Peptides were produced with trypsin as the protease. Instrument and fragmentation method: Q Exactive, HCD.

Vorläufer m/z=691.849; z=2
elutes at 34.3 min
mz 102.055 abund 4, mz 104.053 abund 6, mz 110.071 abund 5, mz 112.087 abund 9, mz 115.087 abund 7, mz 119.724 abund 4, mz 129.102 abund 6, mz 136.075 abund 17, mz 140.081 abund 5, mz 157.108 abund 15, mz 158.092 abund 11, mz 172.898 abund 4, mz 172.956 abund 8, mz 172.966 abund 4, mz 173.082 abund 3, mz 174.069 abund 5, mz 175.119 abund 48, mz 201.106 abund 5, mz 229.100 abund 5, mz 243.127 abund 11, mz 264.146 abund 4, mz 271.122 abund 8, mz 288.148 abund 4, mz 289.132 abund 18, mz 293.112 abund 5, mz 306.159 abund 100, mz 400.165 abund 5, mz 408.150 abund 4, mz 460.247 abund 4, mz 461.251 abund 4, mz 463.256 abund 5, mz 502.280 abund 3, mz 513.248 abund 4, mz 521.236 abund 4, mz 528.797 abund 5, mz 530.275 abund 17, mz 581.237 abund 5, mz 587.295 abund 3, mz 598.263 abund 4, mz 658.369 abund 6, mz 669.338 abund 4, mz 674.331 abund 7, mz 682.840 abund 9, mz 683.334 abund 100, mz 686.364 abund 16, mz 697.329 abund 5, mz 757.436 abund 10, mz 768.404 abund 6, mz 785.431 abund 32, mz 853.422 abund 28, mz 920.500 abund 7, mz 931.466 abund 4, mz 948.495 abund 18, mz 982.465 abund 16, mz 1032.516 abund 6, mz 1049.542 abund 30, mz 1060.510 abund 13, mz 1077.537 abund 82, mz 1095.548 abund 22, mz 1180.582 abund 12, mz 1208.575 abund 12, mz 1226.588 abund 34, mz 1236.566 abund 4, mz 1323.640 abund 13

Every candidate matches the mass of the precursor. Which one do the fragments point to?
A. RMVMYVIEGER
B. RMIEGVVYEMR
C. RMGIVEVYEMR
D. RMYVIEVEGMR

Choice B (RMIEGVVYEMR). The matched b and y ions number 5 for A, 16 for B, 12 for C and 7 for D.

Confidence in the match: very strong, 99%
Identified fragments: 306.159 y2, 683.334 parent-NH3++, 1077.537 b9, 175.119 y1, 1226.588 y10, 785.431 b7, 1049.542 a9, 853.422 y7, 1095.548 y9, 948.495 b8, 289.132 y2-NH3, 530.275 b4, 136.075 immonium Y, 982.465 y8, 686.364 b6, 157.108 y1-H2O, 1060.510 b9-NH3, 1208.575 b10, 1180.582 a10, 158.092 y1-NH3, 757.436 a7, 112.087 immonium R-NH3, 682.840 parent-H2O++, 271.122 b2-NH3, 920.500 a8, 104.053 immonium M, 658.369 a6, 768.404 b7-NH3, 293.112 YE internal, 697.329 y5, 581.237 y4-NH3, 931.466 b8-NH3, 598.263 y4, 669.338 b6-NH3, 102.055 immonium E, 513.248 b4-NH3, 288.148 b2, 587.295 b5, 502.280 a4